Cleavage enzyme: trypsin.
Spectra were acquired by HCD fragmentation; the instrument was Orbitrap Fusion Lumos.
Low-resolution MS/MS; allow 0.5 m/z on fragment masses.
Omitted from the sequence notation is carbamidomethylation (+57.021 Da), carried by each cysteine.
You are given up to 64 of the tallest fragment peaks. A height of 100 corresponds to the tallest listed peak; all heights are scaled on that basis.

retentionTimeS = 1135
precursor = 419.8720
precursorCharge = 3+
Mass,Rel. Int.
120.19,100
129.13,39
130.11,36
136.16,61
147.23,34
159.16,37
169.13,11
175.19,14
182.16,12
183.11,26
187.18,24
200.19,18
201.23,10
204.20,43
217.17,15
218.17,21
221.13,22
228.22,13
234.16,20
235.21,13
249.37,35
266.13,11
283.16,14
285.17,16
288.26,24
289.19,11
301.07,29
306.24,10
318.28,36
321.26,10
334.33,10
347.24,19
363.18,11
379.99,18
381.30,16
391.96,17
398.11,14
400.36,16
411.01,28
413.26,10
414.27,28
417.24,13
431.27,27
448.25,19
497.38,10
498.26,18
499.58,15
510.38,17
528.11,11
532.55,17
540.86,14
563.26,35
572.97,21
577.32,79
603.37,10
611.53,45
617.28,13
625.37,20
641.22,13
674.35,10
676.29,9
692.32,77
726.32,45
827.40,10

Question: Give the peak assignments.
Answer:
147.23: y1+
204.20: y2+
318.28: y3+
431.27: y4+
617.28: y5+
499.58: y8++
572.97: y9++
398.11: b3+
641.22: b5+
321.26: b5++
827.40: b6+
528.11: b8++
129.13: y1-H2O+
187.18: y2-NH3+
159.16: imm(W)

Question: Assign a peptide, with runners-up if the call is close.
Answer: IM(+15.99)HQDWLNGK [0.99]

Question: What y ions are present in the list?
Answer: y1, y2, y3, y4, y5, y8 and y9.

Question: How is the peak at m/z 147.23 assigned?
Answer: At m/z 147.23: y1+, corresponding to the last residue (K), charge 1+.